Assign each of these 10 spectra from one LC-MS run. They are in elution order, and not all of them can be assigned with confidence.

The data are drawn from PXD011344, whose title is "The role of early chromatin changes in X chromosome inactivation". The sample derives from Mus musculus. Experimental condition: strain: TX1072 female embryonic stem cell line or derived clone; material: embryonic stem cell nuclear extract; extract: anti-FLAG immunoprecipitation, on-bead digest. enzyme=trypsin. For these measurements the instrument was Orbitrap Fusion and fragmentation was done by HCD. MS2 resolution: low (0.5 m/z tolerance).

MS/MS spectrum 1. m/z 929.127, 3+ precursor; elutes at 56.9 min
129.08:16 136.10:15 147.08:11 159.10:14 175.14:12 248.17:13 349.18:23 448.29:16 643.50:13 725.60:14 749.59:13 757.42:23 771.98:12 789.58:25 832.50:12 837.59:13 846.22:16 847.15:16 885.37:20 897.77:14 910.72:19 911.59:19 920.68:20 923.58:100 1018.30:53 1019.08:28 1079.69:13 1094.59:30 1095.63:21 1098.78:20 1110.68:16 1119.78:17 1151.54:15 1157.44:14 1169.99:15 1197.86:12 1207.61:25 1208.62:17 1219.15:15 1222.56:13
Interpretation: NREELDKYWSQQIEESTTVVTTK at M+1, 80% / something unlisted, 20%
Assignments:
129.08:16(y(1)-H2O+) 136.10:15(immonium Y) 147.08:11(y(1)+) 159.10:14(immonium W) 175.14:12(y(3)++) 248.17:13(y(2)+) 349.18:23(y(3)+) 448.29:16(y(4)+) 643.50:13(?) 725.60:14(b(11)++) 749.59:13(?) 757.42:23(b(6)+) 771.98:12(?) 789.58:25(b(12)++) 832.50:12(?) 837.59:13(?) 846.22:16(b(13)++) 847.15:16(?) 885.37:20(b(7)+) 897.77:14(?) 910.72:19(b(14)++) 911.59:19(?) 920.68:20(?) 923.58:100(?) 1018.30:53(b(16)++) 1019.08:28(?) 1079.69:13(?) 1094.59:30(y(10)+) 1095.63:21(y(10)+ M+1) 1098.78:20(?) 1110.68:16(b(18)-H2O++) 1119.78:17(b(18)++ or y(19)-H2O++) 1151.54:15(?) 1157.44:14(?) 1169.99:15(?) 1197.86:12(?) 1207.61:25(y(11)+) 1208.62:17(y(11)+ M+1) 1219.15:15(?) 1222.56:13(?)

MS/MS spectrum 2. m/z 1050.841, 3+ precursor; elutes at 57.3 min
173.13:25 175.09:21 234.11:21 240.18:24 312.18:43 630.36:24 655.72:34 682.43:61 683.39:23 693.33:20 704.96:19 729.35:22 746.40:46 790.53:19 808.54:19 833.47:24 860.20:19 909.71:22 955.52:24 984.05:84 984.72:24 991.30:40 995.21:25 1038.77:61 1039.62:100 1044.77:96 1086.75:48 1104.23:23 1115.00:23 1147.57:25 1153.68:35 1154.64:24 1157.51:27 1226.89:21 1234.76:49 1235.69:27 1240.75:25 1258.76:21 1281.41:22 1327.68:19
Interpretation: SISGTSTSEKPNSMDTANTSPFKVPGFFSK at M+1, 60% / something unlisted, 40%
Assignments:
173.13:25(a(2)+ or b(4)++) 175.09:21(?) 234.11:21(y(2)+) 240.18:24(?) 312.18:43(?) 630.36:24(?) 655.72:34(?) 682.43:61(y(6)+) 683.39:23(y(6)+ M+1) 693.33:20(a(8)+) 704.96:19(?) 729.35:22(?) 746.40:46(?) 790.53:19(b(23)+++) 808.54:19(?) 833.47:24(?) 860.20:19(?) 909.71:22(y(8)+) 955.52:24(b(19)++) 984.05:84(y(28)+++) 984.72:24(?) 991.30:40(?) 995.21:25(?) 1038.77:61(?) 1039.62:100(?) 1044.77:96(p-H2O+++) 1086.75:48(y(20)++) 1104.23:23(?) 1115.00:23(?) 1147.57:25(?) 1153.68:35(y(10)+) 1154.64:24(y(10)+ M+1) 1157.51:27(?) 1226.89:21(?) 1234.76:49(b(24)++) 1235.69:27(?) 1240.75:25(y(11)+) 1258.76:21(y(23)++) 1281.41:22(?) 1327.68:19(?)

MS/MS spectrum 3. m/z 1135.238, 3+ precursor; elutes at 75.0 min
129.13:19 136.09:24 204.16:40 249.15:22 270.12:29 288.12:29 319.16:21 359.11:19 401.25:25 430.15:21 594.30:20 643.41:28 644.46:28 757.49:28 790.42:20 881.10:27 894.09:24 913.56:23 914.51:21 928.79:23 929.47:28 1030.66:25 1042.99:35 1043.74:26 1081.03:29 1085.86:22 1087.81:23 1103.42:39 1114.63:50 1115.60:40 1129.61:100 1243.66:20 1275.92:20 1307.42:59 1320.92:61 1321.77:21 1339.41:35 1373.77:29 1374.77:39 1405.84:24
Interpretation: YLGINSDGLVVGRSDAIGPREQ[+0.9840]WEPVFQDGK, 55% / YLGIN[+0.9840]SDGLVVGRSDAIGPREQWEPVFQDGK, 10% / YLGINSDGLVVGRSDAIGPREQWEPVFQDGK at M+1, 10% / something unlisted, 25%
Assignments under the best match:
129.13:19(y(1)-H2O+) 136.09:24(immonium Y) 204.16:40(y(2)+) 249.15:22(a(2)+) 270.12:29(?) 288.12:29(?) 319.16:21(y(3)+) 359.11:19(?) 401.25:25(?) 430.15:21(y(4)-NH3+) 594.30:20(y(5)+) 643.41:28(?) 644.46:28(?) 757.49:28(?) 790.42:20(y(7)+) 881.10:27(?) 894.09:24(y(15)++) 913.56:23(?) 914.51:21(?) 928.79:23(?) 929.47:28(y(16)++) 1030.66:25(y(18)++) 1042.99:35(?) 1043.74:26(?) 1081.03:29(?) 1085.86:22(b(21)++) 1087.81:23(?) 1103.42:39(?) 1114.63:50(b(11)-NH3+) 1115.60:40(b(11)-NH3+ M+1) 1129.61:100(p-H2O+++) 1243.66:20(?) 1275.92:20(?) 1307.42:59(b(24)++) 1320.92:61(y(24)++) 1321.77:21(?) 1339.41:35(?) 1373.77:29(?) 1374.77:39(?) 1405.84:24(b(26)++)

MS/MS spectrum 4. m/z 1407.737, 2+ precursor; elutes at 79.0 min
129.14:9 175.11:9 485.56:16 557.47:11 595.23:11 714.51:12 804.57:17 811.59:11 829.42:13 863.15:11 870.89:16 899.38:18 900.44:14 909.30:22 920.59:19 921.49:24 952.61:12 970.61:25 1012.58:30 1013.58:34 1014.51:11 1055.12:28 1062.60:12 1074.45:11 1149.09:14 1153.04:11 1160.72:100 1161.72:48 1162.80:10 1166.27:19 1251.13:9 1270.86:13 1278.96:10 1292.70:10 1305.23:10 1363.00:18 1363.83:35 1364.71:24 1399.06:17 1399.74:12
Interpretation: KGEQINSAALPEMENQVAVSSLSAVIK at M+1, 40% / KGEQ[+0.9840]INSAALPEMENQVAVSSLSAVIK, 10% / something unlisted, 50%
Assignments under the best match:
129.14:9(y(1)-H2O+) 175.11:9(?) 485.56:16(?) 557.47:11(?) 595.23:11(?) 714.51:12(?) 804.57:17(y(8)+) 811.59:11(b(8)-NH3+) 829.42:13(?) 863.15:11(?) 870.89:16(?) 899.38:18(b(9)+) 900.44:14(?) 909.30:22(?) 920.59:19(b(17)++) 921.49:24(?) 952.61:12(?) 970.61:25(?) 1012.58:30(b(10)+) 1013.58:34(?) 1014.51:11(?) 1055.12:28(?) 1062.60:12(?) 1074.45:11(?) 1149.09:14(b(22)++) 1153.04:11(?) 1160.72:100(?) 1161.72:48(?) 1162.80:10(?) 1166.27:19(?) 1251.13:9(?) 1270.86:13(?) 1278.96:10(?) 1292.70:10(?) 1305.23:10(?) 1363.00:18(?) 1363.83:35(?) 1364.71:24(?) 1399.06:17(?) 1399.74:12(?)

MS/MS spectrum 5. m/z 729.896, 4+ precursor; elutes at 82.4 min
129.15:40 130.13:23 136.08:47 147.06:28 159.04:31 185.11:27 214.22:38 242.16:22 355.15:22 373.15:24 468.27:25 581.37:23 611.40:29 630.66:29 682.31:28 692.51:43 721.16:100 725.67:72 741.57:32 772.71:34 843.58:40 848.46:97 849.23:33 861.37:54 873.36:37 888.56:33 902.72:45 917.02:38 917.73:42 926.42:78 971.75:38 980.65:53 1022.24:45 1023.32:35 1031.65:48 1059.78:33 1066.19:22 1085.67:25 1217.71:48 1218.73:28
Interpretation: AGSRDEEQPLLDRVQHLELELNLLK at M+1, 80% / AGSRDEEQPLLDRVQ[+0.9840]HLELELNLLK, 10%
Source protein: SUN domain-containing protein 1 (Sun1, Q9D666)
Assignments under the best match:
129.15:40(b(2)+) 130.13:23(?) 136.08:47(?) 147.06:28(y(1)+) 159.04:31(?) 185.11:27(?) 214.22:38(?) 242.16:22(y(2)-H2O+) 355.15:22(b(4)-NH3+ or y(3)-H2O+) 373.15:24(y(3)+ or b(7)++) 468.27:25(?) 581.37:23(?) 611.40:29(y(10)++ or b(16)+++) 630.66:29(?) 682.31:28(?) 692.51:43(?) 721.16:100(?) 725.67:72(?) 741.57:32(?) 772.71:34(?) 843.58:40(?) 848.46:97(?) 849.23:33(?) 861.37:54(?) 873.36:37(b(8)+) 888.56:33(?) 902.72:45(?) 917.02:38(?) 917.73:42(?) 926.42:78(?) 971.75:38(y(8)+) 980.65:53(?) 1022.24:45(y(17)++) 1023.32:35(?) 1031.65:48(?) 1059.78:33(?) 1066.19:22(?) 1085.67:25(?) 1217.71:48(?) 1218.73:28(?)

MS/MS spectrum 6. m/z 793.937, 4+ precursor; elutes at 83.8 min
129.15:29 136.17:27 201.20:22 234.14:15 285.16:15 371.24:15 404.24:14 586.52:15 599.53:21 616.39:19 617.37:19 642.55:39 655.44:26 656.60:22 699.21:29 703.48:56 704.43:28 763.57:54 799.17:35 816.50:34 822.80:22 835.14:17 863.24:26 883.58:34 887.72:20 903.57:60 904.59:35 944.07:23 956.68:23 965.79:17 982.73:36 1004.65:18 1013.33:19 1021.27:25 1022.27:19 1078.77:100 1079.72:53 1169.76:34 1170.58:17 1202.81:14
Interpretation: INGISGVKQEPTLKSDPFEDLSLSVLAVSK at M+1, 85% / something unlisted, 15%
Source protein: Synaptojanin-1 (Synj1, Q8CHC4)
Assignments:
129.15:29(y(1)-H2O+) 136.17:27(?) 201.20:22(?) 234.14:15(y(2)+) 285.16:15(b(3)+) 371.24:15(?) 404.24:14(y(4)+) 586.52:15(?) 599.53:21(y(6)-NH3+) 616.39:19(y(6)+) 617.37:19(?) 642.55:39(?) 655.44:26(?) 656.60:22(?) 699.21:29(?) 703.48:56(y(7)+) 704.43:28(y(7)+ M+1) 763.57:54(?) 799.17:35(?) 816.50:34(y(8)+) 822.80:22(?) 835.14:17(?) 863.24:26(?) 883.58:34(?) 887.72:20(?) 903.57:60(y(9)+) 904.59:35(y(9)+ M+1) 944.07:23(?) 956.68:23(b(18)++) 965.79:17(y(18)-H2O++) 982.73:36(?) 1004.65:18(?) 1013.33:19(?) 1021.27:25(b(19)++) 1022.27:19(?) 1078.77:100(b(20)++) 1079.72:53(?) 1169.76:34(b(22)-H2O++) 1170.58:17(?) 1202.81:14(?)

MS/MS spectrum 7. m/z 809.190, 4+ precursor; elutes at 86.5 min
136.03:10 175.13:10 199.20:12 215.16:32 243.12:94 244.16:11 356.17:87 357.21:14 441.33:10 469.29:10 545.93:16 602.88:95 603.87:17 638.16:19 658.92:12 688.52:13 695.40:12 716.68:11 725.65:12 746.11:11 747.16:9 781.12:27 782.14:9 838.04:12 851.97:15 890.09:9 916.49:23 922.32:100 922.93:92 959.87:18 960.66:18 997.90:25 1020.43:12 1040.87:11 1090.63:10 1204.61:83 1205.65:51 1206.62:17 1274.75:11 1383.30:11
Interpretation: LELLPDTLLRPSPLLATGQPSGSEDLTKDR at M+1, 75% / LELLPDTLLR[+0.9840]PSPLLATGQPSGSEDLTKDR, 10% / something unlisted, 15%
Source protein: Nuclear receptor corepressor 2 (Ncor2, Q9WU42)
Assignments under the best match:
136.03:10(?) 175.13:10(y(1)+) 199.20:12(?) 215.16:32(a(2)+) 243.12:94(b(2)+) 244.16:11(?) 356.17:87(b(3)+) 357.21:14(b(3)+ M+1) 441.33:10(a(4)+) 469.29:10(b(4)+) 545.93:16(?) 602.88:95(y(11)++) 603.87:17(?) 638.16:19(?) 658.92:12(?) 688.52:13(?) 695.40:12(y(13)++) 716.68:11(?) 725.65:12(?) 746.11:11(y(14)++) 747.16:9(?) 781.12:27(?) 782.14:9(?) 838.04:12(y(16)++) 851.97:15(?) 890.09:9(y(25)+++) 916.49:23(?) 922.32:100(?) 922.93:92(b(17)++) 959.87:18(y(27)+++) 960.66:18(?) 997.90:25(y(28)+++) 1020.43:12(y(9)+) 1040.87:11(y(29)+++) 1090.63:10(?) 1204.61:83(y(11)+) 1205.65:51(y(11)+ M+1) 1206.62:17(?) 1274.75:11(?) 1383.30:11(?)

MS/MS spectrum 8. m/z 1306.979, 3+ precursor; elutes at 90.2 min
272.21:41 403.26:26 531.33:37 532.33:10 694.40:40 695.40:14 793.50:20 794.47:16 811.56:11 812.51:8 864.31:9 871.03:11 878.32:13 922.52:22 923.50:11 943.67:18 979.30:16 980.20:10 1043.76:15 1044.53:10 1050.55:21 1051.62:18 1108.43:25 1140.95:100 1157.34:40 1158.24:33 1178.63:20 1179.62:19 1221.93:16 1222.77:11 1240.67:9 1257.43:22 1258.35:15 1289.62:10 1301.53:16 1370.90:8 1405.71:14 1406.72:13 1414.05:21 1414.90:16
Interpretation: LKDIN[+0.9840]KVAEDLESEGLMAEEVQAVQQQEVYGAMPR, 65% / LKDINKVAEDLESEGLMAEEVQAVQQQEVYGAMPR at M+1, 15% / something unlisted, 20%
Assignments under the best match:
272.21:41(y(2)+) 403.26:26(y(3)+) 531.33:37(y(5)+) 532.33:10(y(5)+ M+1) 694.40:40(y(6)+) 695.40:14(y(6)+ M+1) 793.50:20(y(7)+) 794.47:16(?) 811.56:11(?) 812.51:8(b(7)+) 864.31:9(?) 871.03:11(?) 878.32:13(?) 922.52:22(y(8)+) 923.50:11(y(8)+ M+1) 943.67:18(?) 979.30:16(?) 980.20:10(?) 1043.76:15(?) 1044.53:10(?) 1050.55:21(y(9)+) 1051.62:18(?) 1108.43:25(b(20)++) 1140.95:100(?) 1157.34:40(?) 1158.24:33(?) 1178.63:20(y(10)+) 1179.62:19(?) 1221.93:16(?) 1222.77:11(?) 1240.67:9(b(11)+) 1257.43:22(?) 1258.35:15(?) 1289.62:10(y(11)-NH3+) 1301.53:16(?) 1370.90:8(?) 1405.71:14(y(12)+) 1406.72:13(y(12)+ M+1) 1414.05:21(?) 1414.90:16(?)

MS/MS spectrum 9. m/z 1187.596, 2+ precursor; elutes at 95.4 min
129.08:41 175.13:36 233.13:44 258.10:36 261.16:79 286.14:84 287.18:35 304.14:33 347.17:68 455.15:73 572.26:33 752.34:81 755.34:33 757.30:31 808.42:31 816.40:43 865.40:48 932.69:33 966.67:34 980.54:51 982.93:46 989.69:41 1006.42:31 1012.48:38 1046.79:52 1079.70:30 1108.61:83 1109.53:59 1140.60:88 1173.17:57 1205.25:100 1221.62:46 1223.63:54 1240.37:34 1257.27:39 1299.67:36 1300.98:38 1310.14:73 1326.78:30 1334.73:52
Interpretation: GLEPPVASGPTAGAGM[+15.9949]PGGGGHAAALR at M+2, 40% / GLEPPVASGPTAGAGMP[+15.9949]GGGGHAAALR at M+2, 5% / something unlisted, 55%
Assignments under the best match:
129.08:41(?) 175.13:36(y(1)+) 233.13:44(?) 258.10:36(?) 261.16:79(?) 286.14:84(?) 287.18:35(?) 304.14:33(?) 347.17:68(?) 455.15:73(?) 572.26:33(?) 752.34:81(y(8)+) 755.34:33(?) 757.30:31(?) 808.42:31(b(9)+) 816.40:43(?) 865.40:48(?) 932.69:33(?) 966.67:34(?) 980.54:51(?) 982.93:46(?) 989.69:41(?) 1006.42:31(b(11)+) 1012.48:38(?) 1046.79:52(?) 1079.70:30(?) 1108.61:83(?) 1109.53:59(?) 1140.60:88(?) 1173.17:57(?) 1205.25:100(?) 1221.62:46(?) 1223.63:54(?) 1240.37:34(?) 1257.27:39(?) 1299.67:36(?) 1300.98:38(?) 1310.14:73(?) 1326.78:30(?) 1334.73:52(?)

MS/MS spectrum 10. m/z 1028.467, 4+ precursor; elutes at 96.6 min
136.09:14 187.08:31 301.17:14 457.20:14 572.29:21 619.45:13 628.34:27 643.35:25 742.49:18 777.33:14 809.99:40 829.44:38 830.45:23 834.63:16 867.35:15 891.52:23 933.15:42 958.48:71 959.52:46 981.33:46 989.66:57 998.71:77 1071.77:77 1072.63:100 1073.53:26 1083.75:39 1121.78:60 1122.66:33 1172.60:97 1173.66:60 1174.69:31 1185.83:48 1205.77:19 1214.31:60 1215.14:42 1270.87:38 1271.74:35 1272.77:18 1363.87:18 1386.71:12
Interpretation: DQGSRHDSEQDNSD[-18.0106]NNTIFVQGLGENVTIESVADYFK, 15% / DQGSRHD[-18.0106]SEQDNSDNNTIFVQGLGENVTIESVADYFK, 15% / DQGSRHDSEQD[-18.0106]NSDNNTIFVQGLGENVTIESVADYFK, 10% / DQGSRHDSE[-18.0106]QDNSDNNTIFVQGLGENVTIESVADYFK, 10% / something unlisted, 50%
Assignments under the best match:
136.09:14(immonium Y) 187.08:31(?) 301.17:14(b(3)+) 457.20:14(y(3)+) 572.29:21(y(4)+) 619.45:13(b(11)-H2O++) 628.34:27(b(11)++) 643.35:25(y(5)+) 742.49:18(y(6)+) 777.33:14(b(14)++) 809.99:40(b(22)+++) 829.44:38(y(7)+) 830.45:23(y(7)+ M+1) 834.63:16(b(15)++) 867.35:15(?) 891.52:23(b(16)++) 933.15:42(?) 958.48:71(y(8)+) 959.52:46(y(8)+ M+1) 981.33:46(?) 989.66:57(b(18)-H2O++) 998.71:77(b(18)++) 1071.77:77(b(19)++ or y(9)+) 1072.63:100(?) 1073.53:26(?) 1083.75:39(?) 1121.78:60(b(20)++) 1122.66:33(?) 1172.60:97(y(10)+) 1173.66:60(y(10)+ M+1) 1174.69:31(?) 1185.83:48(b(21)++) 1205.77:19(?) 1214.31:60(b(22)++) 1215.14:42(?) 1270.87:38(?) 1271.74:35(?) 1272.77:18(?) 1363.87:18(b(25)++) 1386.71:12(?)